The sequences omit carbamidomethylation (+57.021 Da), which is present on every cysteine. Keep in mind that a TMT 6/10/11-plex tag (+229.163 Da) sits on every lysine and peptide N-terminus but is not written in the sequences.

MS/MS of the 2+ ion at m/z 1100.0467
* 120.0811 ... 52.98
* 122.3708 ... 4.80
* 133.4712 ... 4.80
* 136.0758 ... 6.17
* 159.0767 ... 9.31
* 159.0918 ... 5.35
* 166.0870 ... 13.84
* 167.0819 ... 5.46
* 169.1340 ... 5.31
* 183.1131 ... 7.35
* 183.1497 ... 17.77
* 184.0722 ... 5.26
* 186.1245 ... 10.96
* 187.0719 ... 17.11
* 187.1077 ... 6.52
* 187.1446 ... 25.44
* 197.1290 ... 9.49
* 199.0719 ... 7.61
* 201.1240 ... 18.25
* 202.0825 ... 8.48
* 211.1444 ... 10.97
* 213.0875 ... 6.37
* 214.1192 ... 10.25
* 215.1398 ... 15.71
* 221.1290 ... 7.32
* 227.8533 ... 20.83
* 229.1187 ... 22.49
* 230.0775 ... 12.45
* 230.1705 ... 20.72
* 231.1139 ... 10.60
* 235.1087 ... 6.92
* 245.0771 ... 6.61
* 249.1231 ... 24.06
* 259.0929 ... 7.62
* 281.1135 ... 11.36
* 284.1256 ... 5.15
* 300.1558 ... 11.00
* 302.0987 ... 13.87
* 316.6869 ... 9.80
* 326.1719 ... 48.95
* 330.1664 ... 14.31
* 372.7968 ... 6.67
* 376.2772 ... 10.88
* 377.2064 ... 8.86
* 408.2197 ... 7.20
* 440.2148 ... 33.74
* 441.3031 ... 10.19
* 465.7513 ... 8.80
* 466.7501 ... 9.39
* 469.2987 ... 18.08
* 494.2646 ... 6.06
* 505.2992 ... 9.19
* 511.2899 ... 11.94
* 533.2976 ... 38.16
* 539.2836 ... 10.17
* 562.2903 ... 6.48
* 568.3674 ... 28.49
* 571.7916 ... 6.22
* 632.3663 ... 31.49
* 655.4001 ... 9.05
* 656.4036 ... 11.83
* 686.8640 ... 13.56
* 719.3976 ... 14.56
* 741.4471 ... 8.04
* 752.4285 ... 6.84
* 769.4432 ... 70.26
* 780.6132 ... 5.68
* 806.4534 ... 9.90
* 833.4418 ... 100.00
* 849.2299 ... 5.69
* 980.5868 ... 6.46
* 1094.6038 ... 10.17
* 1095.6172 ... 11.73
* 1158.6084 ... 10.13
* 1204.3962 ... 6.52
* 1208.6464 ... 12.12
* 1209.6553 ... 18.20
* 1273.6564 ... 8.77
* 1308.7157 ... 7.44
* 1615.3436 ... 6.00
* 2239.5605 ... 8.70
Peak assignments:
166.0870	y(1) +F
281.1135	y(2) +D
377.2064	b(1) +M(ox)
533.2976	b(3) +GV
632.3663	b(4) +V
719.3976	b(5) +S
833.4418	b(6) +N
1158.6084	b(9) +PLD
469.2987	b(3)-64
568.3674	b(4)-64
655.4001	b(5)-64
769.4432	b(6)-64
1094.6038	b(9)-64
1208.6464	b(10)-64
505.2992	a(3)
300.1558	int. LDA
302.0987	int. DAD
326.1719	int. PLD
330.1664	int. TLD
440.2148	int. NPLD
539.2836	int. PLDNV
120.0811	Imm-F
230.1705	whole tag
Interpretation: M(ox)GVVSNPLDNVFTLDADF, probable, 90%
Modifications: oxidation on M1
Elemental formula: C95[13C]4H152N21[15N]O32S
Monoisotopic mass: 2198.0768 Da
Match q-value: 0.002
Source protein: Ribonucleoside-diphosphate reductase subunit M2 (RnrS, P48592)
Location: 376-393
Residues the ladder does not order: G2-V3, P7-D9, N10-A16

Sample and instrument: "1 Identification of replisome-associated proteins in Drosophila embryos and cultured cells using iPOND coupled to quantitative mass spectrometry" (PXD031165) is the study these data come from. The specimen is from Drosophila melanogaster. Sample conditions: extract: iPOND streptavidin pull-down of EdU-labelled nascent chromatin; multiplexed conditions: EdU pulse and thymidine chase replicates. Protease: trypsin. The peptide ions were fragmented by HCD.